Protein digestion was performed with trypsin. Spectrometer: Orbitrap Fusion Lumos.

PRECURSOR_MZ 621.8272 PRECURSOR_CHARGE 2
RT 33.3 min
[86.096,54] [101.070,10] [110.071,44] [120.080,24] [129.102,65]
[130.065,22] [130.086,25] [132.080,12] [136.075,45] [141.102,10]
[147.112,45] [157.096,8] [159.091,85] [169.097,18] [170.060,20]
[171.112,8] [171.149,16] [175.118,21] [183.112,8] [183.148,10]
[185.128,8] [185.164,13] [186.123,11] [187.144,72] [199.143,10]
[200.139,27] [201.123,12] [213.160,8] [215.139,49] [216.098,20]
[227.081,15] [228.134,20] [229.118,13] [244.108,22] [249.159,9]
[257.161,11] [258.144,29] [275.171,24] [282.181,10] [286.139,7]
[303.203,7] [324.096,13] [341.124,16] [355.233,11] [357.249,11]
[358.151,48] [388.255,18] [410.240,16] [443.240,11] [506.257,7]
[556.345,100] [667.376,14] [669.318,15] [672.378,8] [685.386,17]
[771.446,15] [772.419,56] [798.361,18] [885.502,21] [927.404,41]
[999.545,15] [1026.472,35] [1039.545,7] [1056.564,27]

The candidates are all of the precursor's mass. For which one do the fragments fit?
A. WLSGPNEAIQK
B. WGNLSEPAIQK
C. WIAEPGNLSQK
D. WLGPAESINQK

Choice B, WGNLSEPAIQK. Match counts for b and y ions: 4 for A, 11 for B, 3 for C and 3 for D.

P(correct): 99%
Interpreted peaks:
- imm L/I, 86.096
- imm Q, 101.070
- y1-H2O, 129.102
- y1-NH3, 130.086
- internal PA-CO, 141.102
- y1, 147.112
- imm W, 159.091
- internal PA, 169.097
- internal LS-H2O, 183.112
- internal AI, 185.128
- internal NL-CO, 200.139
- internal LS, 201.123
- internal NL, 228.134
- b2, 244.108
- y2-H2O, 257.161
- y2-NH3, 258.144
- y2, 275.171
- internal PAI, 282.181
- b3-NH3, 341.124
- b3, 358.151
- y3, 388.255
- internal PAIQ, 410.240
- y5, 556.345
- y6-H2O, 667.376
- y6, 685.386
- y7, 772.419
- y8, 885.502
- y9, 999.545
- y10-NH3, 1039.545
- y10, 1056.564